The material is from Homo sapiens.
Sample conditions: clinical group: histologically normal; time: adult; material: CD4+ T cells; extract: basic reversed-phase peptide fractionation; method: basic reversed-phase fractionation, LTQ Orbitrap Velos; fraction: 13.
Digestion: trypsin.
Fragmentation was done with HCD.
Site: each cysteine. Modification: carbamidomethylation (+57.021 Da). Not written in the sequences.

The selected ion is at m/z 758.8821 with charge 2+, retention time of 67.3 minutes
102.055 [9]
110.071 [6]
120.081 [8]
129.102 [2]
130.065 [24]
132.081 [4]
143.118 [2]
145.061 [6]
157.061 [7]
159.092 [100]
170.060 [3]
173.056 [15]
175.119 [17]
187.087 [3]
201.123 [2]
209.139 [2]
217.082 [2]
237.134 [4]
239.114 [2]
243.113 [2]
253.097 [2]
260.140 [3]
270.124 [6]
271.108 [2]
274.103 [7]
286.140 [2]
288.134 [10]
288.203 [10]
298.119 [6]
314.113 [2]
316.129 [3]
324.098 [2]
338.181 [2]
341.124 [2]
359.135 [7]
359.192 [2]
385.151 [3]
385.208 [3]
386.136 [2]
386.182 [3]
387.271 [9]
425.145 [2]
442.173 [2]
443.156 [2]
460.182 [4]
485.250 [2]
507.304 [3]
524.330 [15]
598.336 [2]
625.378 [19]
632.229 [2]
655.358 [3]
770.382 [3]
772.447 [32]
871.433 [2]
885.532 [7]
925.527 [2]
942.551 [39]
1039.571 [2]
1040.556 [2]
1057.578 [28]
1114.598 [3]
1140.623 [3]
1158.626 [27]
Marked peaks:
mz,ion
159.092,imm. W
942.551,y8
772.447,y6
1057.578,y9
1158.626,y10
625.378,y5
175.119,y1
173.056,b1
524.330,y4
288.203,y2
288.134,internal WT
387.271,y3
102.055,imm. E
120.081,imm. F
885.532,y7
359.135,b2
274.103,internal TDG
110.071,imm. H
270.124,internal WT-H2O
145.061,a1
237.134,internal HV
460.182,b3
507.304,y4-NH3
260.140,internal WT-CO
386.182,internal FTH
1140.623,y10-H2O
632.229,b5
925.527,y8-NH3
209.139,internal HV-CO
1040.556,y9-NH3
442.173,b3-H2O
286.140,internal DGL
1039.571,y9-H2O
338.181,internal THV
485.250,internal FTHV
239.114,internal TH
217.082,internal TD
341.124,b2-H2O
First choice: (carb)-EWTDGLFTHVLR [0.99]
Chemical formula: C69H101N19O20
Intensity explained: 82%
Bonds covered: 11 of 11
Observed mass: 1515.750 Da